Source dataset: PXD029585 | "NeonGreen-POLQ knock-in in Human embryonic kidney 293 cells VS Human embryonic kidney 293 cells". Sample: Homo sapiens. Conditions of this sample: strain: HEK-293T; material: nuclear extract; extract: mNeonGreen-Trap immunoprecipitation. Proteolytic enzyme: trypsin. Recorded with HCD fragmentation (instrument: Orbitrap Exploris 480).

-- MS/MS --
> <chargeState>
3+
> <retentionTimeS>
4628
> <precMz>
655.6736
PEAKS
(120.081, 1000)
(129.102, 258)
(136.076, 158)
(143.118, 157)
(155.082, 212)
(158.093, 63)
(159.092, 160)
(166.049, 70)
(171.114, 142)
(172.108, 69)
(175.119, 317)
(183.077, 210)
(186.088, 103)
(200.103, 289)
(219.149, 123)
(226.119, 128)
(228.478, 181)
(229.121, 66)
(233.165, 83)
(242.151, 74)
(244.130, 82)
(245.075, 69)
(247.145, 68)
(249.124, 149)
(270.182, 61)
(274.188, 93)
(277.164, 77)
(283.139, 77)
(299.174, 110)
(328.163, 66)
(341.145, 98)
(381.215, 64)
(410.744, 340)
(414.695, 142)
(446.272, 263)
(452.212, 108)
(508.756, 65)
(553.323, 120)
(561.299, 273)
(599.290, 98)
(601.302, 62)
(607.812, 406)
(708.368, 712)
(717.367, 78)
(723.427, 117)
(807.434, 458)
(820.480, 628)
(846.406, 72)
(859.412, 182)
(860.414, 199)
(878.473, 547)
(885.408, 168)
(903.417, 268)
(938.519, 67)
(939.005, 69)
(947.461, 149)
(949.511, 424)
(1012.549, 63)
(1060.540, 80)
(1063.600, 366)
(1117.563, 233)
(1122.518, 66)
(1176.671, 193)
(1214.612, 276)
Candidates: {"QAGATTASTGGLAAVFDTVAR": 0.98}
Formula: C83H137N25O30; Neutral mass: 1963.999 Da
Peak annotations:
120.081,Imm-F
143.118,internal GL-CO
158.093,y1-NH3
171.114,internal GL
172.108,a2
175.119,y1
183.077,b2-NH3
200.103,b2
219.149,internal VF-CO
242.151,internal GLA
247.145,internal VF
299.174,internal GGLA
328.163,b4
446.272,y4
561.299,y5
708.368,y6
807.434,y7
878.473,y8
885.408,b11-H2O
903.417,b11
949.511,y9
Another precursor seems to contribute: AQQGIVFLDEVDKIGSVPGIHQLR, charge 4, m/z 655.61; its peaks: y4 553.323, y6 723.427, y7 820.480, y10 1063.600